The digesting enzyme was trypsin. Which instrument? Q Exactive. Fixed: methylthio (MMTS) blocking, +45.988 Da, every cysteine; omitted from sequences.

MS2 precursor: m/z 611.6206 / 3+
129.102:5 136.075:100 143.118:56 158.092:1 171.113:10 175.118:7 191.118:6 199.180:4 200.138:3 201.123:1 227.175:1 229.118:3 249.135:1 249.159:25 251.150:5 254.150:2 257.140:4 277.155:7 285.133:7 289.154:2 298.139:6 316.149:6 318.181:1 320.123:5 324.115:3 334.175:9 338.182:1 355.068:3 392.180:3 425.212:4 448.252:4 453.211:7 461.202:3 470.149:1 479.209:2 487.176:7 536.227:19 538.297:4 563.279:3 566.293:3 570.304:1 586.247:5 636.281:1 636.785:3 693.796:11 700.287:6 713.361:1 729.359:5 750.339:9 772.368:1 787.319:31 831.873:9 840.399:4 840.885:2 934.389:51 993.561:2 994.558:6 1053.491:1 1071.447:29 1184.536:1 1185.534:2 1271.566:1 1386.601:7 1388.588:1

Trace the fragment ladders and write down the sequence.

Neutral precursor mass: 1831.840 Da, from m/z 611.6206 at charge 3+.

Take water plus a proton (19.018) as the start and read the y series from the C-terminus:
y1 175.118: +156.100 = R
y2 324.115: +148.997 = C(+45.99)
y3 487.176: +163.061 = Y
y4 586.247: +99.071 = V
y5 700.287: +114.040 = N
y6 787.319: +87.032 = S
y7 934.389: +147.070 = F
y8 1071.447: +137.058 = H
y9 1184.536: +113.089 = L/I
y10 1271.566: +87.030 = S
y11 1386.601: +115.035 = D
MH+ minus the last y ion: 446.25 = an unresolved gap

b ladder, starting at 1.007 for a proton, read from the N-terminus:
b2 171.113: +170.106 = a gap that fits A + V, or G + L/I (order open)
b3 334.175: +163.062 = Y

The complement of y 1386.601 lies 113.08 from b 334.175: L/I

That gives [170.106]YLDSLHFSNVYCR; these steps do not settle the rest. L is written for L/I.

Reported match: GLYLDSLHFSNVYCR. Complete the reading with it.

Gap 170.106 -> GL (170.106)
Peptide mass: 1831.839 Da (calculated).

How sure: high, 99%
Fragment ions: 136.075 Y immonium, 143.118 a2, 934.389 y7, 787.319 y6, 1071.447 y8, 249.159 internal-LY-28, 536.227 y8^2+, 693.796 y11^2+, 171.113 b2, 831.873 y13^2+, 750.339 y12^2+, 334.175 b3, 487.176 y3, 453.211 internal-DSLH, 277.155 internal-LY, 175.118 y1, 285.133 internal-HF, 1386.601 y11, 316.149 internal-LDS, 700.287 y5, 298.139 internal-LDS-18, 251.150 internal-LH, 586.247 y4, 257.140 internal-HF-28, 392.180 internal-YLD, 324.115 y2, 229.118 internal-LD, 1185.534 y9 isotope, 479.209 internal-YLDS, 1271.566 y10, 201.123 internal-SL, 636.281 y10^2+, 470.149 y3-17, 338.182 internal-SLH, 1184.536 y9, 158.092 y1-17